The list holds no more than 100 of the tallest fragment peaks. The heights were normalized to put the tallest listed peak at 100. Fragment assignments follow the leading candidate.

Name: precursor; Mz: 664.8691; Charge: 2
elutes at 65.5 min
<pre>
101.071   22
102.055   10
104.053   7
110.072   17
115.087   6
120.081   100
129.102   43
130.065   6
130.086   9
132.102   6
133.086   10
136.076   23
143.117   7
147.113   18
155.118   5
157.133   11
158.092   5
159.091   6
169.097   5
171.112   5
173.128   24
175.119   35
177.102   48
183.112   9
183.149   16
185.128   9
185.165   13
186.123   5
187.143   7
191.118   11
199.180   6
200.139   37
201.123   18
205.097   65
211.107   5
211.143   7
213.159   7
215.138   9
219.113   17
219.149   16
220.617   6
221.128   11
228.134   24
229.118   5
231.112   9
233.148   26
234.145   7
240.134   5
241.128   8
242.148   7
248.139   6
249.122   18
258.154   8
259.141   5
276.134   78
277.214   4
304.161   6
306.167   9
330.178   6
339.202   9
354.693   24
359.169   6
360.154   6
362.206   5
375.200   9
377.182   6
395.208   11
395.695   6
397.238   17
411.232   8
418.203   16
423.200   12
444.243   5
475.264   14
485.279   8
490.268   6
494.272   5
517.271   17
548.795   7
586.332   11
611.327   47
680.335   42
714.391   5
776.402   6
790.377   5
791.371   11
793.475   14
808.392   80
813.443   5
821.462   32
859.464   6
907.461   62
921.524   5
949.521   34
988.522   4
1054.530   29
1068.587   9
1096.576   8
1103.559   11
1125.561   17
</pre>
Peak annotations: 132.102 [y(1)], 233.148 [y(2)], 258.154 [b(2)], 611.327 [b(6)], 306.167 [b(6)++], 354.693 [b(7)++], 821.462 [b(8)], 411.232 [b(8)++], 949.521 [b(9)], 475.264 [b(9)++], 1096.576 [b(10)], 548.795 [b(10)++], 215.138 [y(2)-H2O], 362.206 [y(3)-H2O], 490.268 [y(4)-H2O], 241.128 [b(2)-NH3], 921.524 [a(9)], 1068.587 [a(10)], 240.134 [internal PAA], 339.202 [internal PIQ], 359.169 [internal QFT-H2O], 377.182 [internal QFT], 101.071 [imm. Q], 120.081 [imm. F]
Plausible peptides:
1. TRPAANPIQFTL (99%)
PTMs: none; Molecular formula: C60H97N17O17; Monoisotopic mass: 1327.7248 Da; Precursor error: -0.9 ppm; Cleavages seen: 7 of 11; Source protein: Ribonucleoside-diphosphate reductase large subunit (RRM1, P23921); Residues: 741-752; Precursor neutral mass: 1327.724 Da; Termini: one end was not made by the enzyme; Order not shown by the fragments: T1-R2, P3-N6

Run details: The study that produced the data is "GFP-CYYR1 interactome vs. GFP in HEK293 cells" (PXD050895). In terms of species, the sample is from Homo sapiens. Sample conditions: strain: HEK293; material: cell lysate; extract: GFP-Trap affinity pull-down. The sample was digested using trypsin. Peptides were fragmented with HCD and the spectra were recorded on Q Exactive HF-X.